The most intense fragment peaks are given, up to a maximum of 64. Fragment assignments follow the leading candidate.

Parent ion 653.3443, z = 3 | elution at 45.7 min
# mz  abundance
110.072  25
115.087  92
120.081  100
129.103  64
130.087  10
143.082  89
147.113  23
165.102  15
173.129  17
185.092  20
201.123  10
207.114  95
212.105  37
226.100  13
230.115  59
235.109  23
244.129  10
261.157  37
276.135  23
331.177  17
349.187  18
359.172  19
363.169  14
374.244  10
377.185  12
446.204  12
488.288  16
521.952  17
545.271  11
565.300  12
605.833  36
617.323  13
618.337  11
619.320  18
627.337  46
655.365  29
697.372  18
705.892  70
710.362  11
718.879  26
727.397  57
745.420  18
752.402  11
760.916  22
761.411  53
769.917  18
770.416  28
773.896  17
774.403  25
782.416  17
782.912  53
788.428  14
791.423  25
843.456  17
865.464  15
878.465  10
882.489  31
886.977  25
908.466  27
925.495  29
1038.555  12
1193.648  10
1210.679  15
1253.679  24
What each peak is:
H immonium	110.072
a2	115.087
F immonium	120.081
y1-18	129.103
y1-17	130.087
b2	143.082
y1	147.113
int TV-28	173.129
int TV	201.123
int SF-28	207.114
b3-18	212.105
b3	230.115
int SF	235.109
y2-17	244.129
y2	261.157
int FQ	276.135
a4	349.187
b4-18	359.172
int SFQ	363.169
y3	374.244
b4	377.185
y4	488.288
y5	617.323
y10-18(2+)	618.337
y10(2+)	627.337
y12-17(2+)	718.879
y12(2+)	727.397
y6-18	770.416
y13-18(2+)	782.416
y13-17(2+)	782.912
y6	788.428
y13(2+)	791.423
y15(2+)	908.466
y7	925.495
y8	1038.555
y10	1253.679
Likeliest peptide: AASFQTVSQLHK(carb)ENLNK, 70%
Precursor neutral mass: 1957.011 Da

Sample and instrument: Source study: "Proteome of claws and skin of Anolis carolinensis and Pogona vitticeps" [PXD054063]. Species in the dataset: Anolis carolinensis and Pogona vitticeps. Recorded for this sample: material: back skin. The proteins underwent trypsin digestion. Note that the data were acquired on Orbitrap Exploris 480 with HCD fragmentation.